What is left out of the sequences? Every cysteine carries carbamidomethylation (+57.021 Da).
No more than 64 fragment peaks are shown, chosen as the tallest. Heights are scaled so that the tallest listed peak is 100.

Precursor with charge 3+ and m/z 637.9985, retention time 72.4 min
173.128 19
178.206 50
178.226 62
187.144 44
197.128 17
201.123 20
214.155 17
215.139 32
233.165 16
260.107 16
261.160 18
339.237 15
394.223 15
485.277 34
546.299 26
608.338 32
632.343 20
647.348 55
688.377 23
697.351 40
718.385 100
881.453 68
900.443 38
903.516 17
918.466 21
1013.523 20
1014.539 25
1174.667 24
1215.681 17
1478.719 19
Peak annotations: 546.299 y3 +K[GG]ER | 647.348 y4 +T | 718.385 y5 +A | 881.453 y6 +Y | 918.466 b8 | 485.277 b4-NH3 | 900.443 b8-H2O | 1013.523 b9-H2O | 214.155 a2 | 233.165 int. LF-CO | 261.160 int. LF
What it could be:
- QLFLETADLYATK[GG]ER (0.90)
Precursor error: -0.1 ppm
Intensity explained: 45%
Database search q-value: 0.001
Protein match: Golgi pH regulator A (GPR89A, B7ZAQ6)
Neutral mass: 1910.974 Da

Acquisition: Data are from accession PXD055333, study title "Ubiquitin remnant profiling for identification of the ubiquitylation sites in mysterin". Taxonomy: Homo sapiens. Experimental condition: strain: HEK293T; material: cells; genotype: mysterin RING finger and ATPase mutant (H4014N/K2426A/K2775A) overexpression; extract: K-ε-GG ubiquitin remnant peptide enrichment. Proteolysis: trypsin. Instrument: Orbitrap Fusion Lumos (fragmentation by HCD).